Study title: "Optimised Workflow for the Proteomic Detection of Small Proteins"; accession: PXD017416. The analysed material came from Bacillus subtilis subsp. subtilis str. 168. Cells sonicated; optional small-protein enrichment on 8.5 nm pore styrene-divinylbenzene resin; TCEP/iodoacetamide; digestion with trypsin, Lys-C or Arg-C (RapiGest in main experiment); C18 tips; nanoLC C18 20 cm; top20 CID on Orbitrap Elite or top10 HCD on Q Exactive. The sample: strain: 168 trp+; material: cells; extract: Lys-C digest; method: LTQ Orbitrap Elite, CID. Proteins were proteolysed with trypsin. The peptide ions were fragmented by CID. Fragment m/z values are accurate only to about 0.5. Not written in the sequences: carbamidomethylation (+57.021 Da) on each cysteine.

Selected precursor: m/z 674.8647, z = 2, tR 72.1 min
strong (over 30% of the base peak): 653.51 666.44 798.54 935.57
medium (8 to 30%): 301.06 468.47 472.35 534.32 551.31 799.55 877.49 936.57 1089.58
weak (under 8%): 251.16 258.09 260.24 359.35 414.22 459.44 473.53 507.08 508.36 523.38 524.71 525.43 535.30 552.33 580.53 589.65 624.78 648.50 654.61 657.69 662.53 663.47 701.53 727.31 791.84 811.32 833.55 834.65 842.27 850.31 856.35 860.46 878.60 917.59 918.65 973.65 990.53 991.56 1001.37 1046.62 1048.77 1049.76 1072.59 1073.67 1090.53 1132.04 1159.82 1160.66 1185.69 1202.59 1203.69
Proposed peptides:
  (carb)-GAEIHPNDIVIK (fairly confident)
Modified residues: carbamylation on the N-terminus
Formula: C59H97N17O19
Calculated mass: 1347.7147 Da
Error: +0.1 ppm
Bond coverage: 8 of 11
Protein match: (R,R)-butanediol dehydrogenase (bdhA, O34788)
Protein positions: 272-283
Residues the ladder does not order: G1-E3, N7-D8
Fragment matches: 260.24 is y_2, 301.06 is b_3, 359.35 is y_3, 414.22 is b_4, 468.47 is y_8^2, 472.35 is y_4, 473.53 is y_4 iso1, 523.38 is a_5, 534.32 is b_5-17, 535.30 is b_5-17 iso1, 551.31 is b_5, 552.33 is b_5 iso1, 701.53 is y_6, 798.54 is y_7, 799.55 is y_7 iso1, 860.46 is b_8-17, 877.49 is b_8, 878.60 is b_8 iso1, 917.59 is y_8-18, 918.65 is y_8-18 iso1, 935.57 is y_8, 936.57 is y_8 iso1, 990.53 is b_9, 991.56 is b_9 iso1, 1048.77 is y_9, 1049.76 is y_9 iso1, 1072.59 is b_10-17, 1073.67 is b_10-17 iso1, 1089.58 is b_10, 1090.53 is b_10 iso1, 1185.69 is b_11-17, 1202.59 is b_11, 1203.69 is b_11 iso1